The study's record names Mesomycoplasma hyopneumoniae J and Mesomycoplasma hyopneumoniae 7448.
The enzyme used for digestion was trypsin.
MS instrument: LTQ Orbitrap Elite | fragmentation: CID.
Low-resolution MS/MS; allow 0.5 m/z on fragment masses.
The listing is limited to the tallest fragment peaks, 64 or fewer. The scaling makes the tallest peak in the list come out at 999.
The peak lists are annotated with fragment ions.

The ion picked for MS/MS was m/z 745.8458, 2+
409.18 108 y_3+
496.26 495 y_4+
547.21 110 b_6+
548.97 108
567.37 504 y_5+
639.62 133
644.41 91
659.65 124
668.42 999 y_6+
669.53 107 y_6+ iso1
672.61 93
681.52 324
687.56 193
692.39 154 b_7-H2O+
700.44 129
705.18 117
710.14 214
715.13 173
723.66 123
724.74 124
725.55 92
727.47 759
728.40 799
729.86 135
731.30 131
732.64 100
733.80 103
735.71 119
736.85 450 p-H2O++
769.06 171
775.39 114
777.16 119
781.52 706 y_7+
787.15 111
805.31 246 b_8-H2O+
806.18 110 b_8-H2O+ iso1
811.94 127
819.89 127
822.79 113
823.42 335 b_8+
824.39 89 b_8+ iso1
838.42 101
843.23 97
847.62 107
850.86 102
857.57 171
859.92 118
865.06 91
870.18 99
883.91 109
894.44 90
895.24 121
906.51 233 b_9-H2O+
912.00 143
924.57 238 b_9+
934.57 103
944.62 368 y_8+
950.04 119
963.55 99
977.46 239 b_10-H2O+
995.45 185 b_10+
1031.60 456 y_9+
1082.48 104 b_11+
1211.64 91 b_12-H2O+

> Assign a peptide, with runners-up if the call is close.
GASDESYLTASFSR
Confidence: very strong, 99%

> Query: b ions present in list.
b6, b8, b9, b10 and b11.

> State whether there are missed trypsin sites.
Count: 0.

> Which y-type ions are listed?
y3, y4, y5, y6, y7, y8 and y9.

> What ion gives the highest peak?
The peak at m/z 668.42 is assigned to y_6+, which represents the last 6 residues (TASFSR), charge 1+.